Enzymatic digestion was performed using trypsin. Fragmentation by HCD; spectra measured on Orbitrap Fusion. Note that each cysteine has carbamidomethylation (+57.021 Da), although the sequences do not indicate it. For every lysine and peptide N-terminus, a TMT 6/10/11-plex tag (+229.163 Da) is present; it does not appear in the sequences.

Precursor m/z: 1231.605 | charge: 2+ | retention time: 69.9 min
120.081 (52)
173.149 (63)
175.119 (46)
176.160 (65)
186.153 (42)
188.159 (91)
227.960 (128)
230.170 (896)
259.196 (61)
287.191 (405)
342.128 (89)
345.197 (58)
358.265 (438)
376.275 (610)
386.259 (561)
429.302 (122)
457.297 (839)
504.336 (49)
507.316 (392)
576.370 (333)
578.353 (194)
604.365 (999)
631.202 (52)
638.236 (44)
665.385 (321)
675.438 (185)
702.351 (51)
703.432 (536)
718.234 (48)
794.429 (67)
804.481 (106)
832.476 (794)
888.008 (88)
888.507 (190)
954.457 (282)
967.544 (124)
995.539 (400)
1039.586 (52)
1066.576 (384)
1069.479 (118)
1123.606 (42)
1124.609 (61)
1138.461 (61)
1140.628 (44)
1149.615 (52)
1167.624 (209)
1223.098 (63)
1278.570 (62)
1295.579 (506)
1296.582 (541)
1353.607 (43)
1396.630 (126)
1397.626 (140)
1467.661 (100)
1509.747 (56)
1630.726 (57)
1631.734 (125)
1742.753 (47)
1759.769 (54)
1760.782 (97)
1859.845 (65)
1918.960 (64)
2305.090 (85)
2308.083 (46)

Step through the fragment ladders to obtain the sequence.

The uncharged mass of the precursor at m/z 1231.605 (2+) is 2461.195 Da.

y fragments, read from the C-terminus, starting with one water and one proton (19.018):
y1 376.275: +357.257 = K(+229.16)
y2 507.316: +131.041 = M
y3 578.353: +71.037 = A
y4 665.385: +87.032 = S
y5 794.429: +129.044 = E
y6 954.457: +160.028 = C(+57.02)
y7 1069.479: +115.022 = D
y9 1295.579: +226.100 = a gap that could be E + P
y10 1396.630: +101.051 = T
y11 1467.661: +71.031 = A
y12 1630.726: +163.065 = Y
y13 1759.769: +129.043 = E
Remaining mass between the last y ion and MH+: 702.43 = an unread stretch

With a proton (1.007) as the starting point, the b ladder from the N-terminus reads:
b1 287.191: +286.184 = G with the terminal +229.16
b2 386.259: +99.068 = V
b3 457.297: +71.038 = A
b4 604.365: +147.068 = F
b5 703.432: +99.067 = V
b6 832.476: +129.044 = E
b7 995.539: +163.063 = Y
b8 1066.576: +71.037 = A
b9 1167.624: +101.048 = T

These singly charged ions give only part of the sequence: GVAFVEYAT<gap 226.100>DCESAMK.

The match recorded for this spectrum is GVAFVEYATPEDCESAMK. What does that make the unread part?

- PE: calculated 226.095, observed 226.100
Whole peptide: calculated 2461.191 Da, measured 2461.195.

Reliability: 99%
Matched peaks:
b4	604.365
whole tag	230.170
b3	457.297
b6	832.476
y1	376.275
b2	386.259
y9 M+1	1296.582
b5	703.432
y9	1295.579
a2	358.265
b1	287.191
b7	995.539
y2	507.316
b8	1066.576
a4	576.370
y4	665.385
y6	954.457
b9	1167.624
y3	578.353
a5	675.438
y10 M+1	1397.626
y10	1396.630
a7	967.544
a3	429.302
y7	1069.479
a6	804.481
y11	1467.661
y13 M+1	1760.782
PED internal	342.128
y5	794.429
prec-NH3^2	1223.098
a1	259.196
y12	1630.726
y13	1759.769
b9-H2O	1149.615
PEDCE internal	631.202
Imm-F	120.081
PEDCES internal	718.234
y13-NH3	1742.753